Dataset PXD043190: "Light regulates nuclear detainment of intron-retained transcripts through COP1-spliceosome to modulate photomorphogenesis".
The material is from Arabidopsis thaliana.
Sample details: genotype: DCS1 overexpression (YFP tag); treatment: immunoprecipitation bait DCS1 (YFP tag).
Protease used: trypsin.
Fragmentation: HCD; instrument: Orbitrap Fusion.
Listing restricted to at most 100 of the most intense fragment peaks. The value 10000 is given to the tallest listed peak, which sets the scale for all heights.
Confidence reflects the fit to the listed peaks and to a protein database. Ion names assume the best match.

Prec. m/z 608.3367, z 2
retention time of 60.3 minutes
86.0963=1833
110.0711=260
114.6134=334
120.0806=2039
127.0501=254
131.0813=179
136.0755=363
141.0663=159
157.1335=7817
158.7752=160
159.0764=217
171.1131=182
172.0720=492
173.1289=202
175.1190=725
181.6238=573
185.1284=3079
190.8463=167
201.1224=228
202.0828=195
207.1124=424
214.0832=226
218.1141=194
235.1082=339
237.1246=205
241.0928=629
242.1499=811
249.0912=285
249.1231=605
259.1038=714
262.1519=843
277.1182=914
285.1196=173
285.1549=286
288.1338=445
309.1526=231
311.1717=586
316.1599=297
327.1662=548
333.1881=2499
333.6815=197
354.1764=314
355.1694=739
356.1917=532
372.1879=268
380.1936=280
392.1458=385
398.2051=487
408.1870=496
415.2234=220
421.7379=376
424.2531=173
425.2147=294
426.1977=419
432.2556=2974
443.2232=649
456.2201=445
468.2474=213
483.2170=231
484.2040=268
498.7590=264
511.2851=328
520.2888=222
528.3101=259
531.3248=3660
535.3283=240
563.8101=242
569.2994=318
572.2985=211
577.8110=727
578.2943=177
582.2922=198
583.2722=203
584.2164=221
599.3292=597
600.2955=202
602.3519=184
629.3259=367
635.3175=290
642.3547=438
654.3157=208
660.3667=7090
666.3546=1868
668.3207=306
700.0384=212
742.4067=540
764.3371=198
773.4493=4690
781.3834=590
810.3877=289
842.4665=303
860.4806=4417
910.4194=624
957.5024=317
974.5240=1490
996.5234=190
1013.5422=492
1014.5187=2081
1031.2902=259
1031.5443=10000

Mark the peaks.
175.1190: y1 | 262.1519: y2 | 333.1881: y3 | 432.2556: y4 | 531.3248: y5 | 660.3667: y6 | 773.4493: y7 | 860.4806: y8 | 974.5240: y9 | 1031.5443: y10 | 185.1284: b2 | 242.1499: b3 | 356.1917: b4 | 443.2232: b5 | 316.1599: y3-NH3 | 642.3547: y6-H2O | 842.4665: y8-H2O | 421.7379: y8-H2O 2+ | 957.5024: y9-NH3 | 1013.5422: y10-H2O | 1014.5187: y10-NH3 | 563.8101: y11-H2O 2+ | 425.2147: b5-H2O | 426.1977: b5-NH3 | 668.3207: b7-NH3 | 157.1335: a2 | 599.3292: parent-H2O 2+ | 131.0813: AS-CO internal | 141.0663: AS-H2O internal | 159.0764: AS internal | 171.1131: LG internal | 172.0720: GN internal | 173.1289: SL-CO internal | 201.1224: SL internal | 202.0828: NS internal | 241.0928: GNS-H2O internal | 259.1038: GNS internal | 285.1549: LGN internal | 372.1879: LGNS internal | 86.0963: immonium L/I

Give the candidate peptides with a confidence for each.
ALGNSLEVVASR (near certain, 99%)

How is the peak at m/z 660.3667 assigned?
The ion y6 gives the peak at m/z 660.3667; it corresponds to the last 6 residues (EVVASR), charge 1+.

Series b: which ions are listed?
b2, b3, b4 and b5.

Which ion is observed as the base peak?
Peak at m/z 1031.5443, assigned y10: the last 10 residues (GNSLEVVASR), charge 1+.